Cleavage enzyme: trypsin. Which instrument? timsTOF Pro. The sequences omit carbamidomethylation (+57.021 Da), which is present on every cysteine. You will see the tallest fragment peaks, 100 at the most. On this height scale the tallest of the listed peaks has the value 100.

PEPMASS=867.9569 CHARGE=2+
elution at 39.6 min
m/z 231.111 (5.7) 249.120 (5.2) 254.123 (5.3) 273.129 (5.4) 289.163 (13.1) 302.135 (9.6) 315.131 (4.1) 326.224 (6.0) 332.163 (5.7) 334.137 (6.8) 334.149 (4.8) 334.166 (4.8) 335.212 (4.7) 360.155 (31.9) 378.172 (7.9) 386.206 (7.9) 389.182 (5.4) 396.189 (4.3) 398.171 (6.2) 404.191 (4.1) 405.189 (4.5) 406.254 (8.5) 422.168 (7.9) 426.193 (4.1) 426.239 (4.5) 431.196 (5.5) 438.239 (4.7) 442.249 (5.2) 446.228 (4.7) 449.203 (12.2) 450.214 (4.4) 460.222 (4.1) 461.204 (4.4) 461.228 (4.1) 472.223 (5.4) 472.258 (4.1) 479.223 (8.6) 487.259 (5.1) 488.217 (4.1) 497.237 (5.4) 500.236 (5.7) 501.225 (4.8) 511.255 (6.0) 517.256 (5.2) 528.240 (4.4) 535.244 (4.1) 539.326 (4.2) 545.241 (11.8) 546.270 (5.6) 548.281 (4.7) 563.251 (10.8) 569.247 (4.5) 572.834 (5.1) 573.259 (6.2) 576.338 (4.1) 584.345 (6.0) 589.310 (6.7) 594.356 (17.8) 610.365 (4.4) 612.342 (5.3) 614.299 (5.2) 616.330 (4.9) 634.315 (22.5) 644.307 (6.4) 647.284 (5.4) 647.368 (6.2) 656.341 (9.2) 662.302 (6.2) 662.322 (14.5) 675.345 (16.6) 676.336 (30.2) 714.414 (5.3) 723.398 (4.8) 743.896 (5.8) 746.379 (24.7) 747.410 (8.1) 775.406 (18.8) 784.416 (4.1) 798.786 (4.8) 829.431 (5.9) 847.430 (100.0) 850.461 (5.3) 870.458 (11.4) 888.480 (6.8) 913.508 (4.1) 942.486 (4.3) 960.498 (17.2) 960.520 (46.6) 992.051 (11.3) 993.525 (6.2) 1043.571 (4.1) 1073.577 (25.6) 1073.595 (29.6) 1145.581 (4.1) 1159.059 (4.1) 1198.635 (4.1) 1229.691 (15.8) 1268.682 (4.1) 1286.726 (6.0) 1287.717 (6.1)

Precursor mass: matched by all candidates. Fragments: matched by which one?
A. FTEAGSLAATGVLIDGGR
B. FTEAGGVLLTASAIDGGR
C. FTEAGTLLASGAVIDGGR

Option: B; peptide: FTEAGGVLLTASAIDGGR. b and y ion matches: 8 for A, 17 for B and 9 for C.

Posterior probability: 0.99
Marked peaks: 847.430 is y9 | 960.520 is y10 | 360.155 is b3-18 | 1073.595 is y11 | 746.379 is y8 | 775.406 is b8 | 675.345 is y7 | 1229.691 is y13 | 662.322 is b7 | 289.163 is y3 | 449.203 is b4 | 545.241 is b6-18 | 870.458 is b9-18 | 563.251 is b6 | 302.135 is internal TEA | 747.410 is a8 | 378.172 is b3 | 888.480 is b9 | 644.307 is b7-18 | 1286.726 is y14 | 829.431 is y9-18 | 743.896 is y16^2 | 231.111 is b2-18 | 431.196 is b4-18 | 249.120 is b2 | 942.486 is y10-18 | 315.131 is internal EAGG | 488.217 is b5-18 | 404.191 is y4 | 1268.682 is y14-18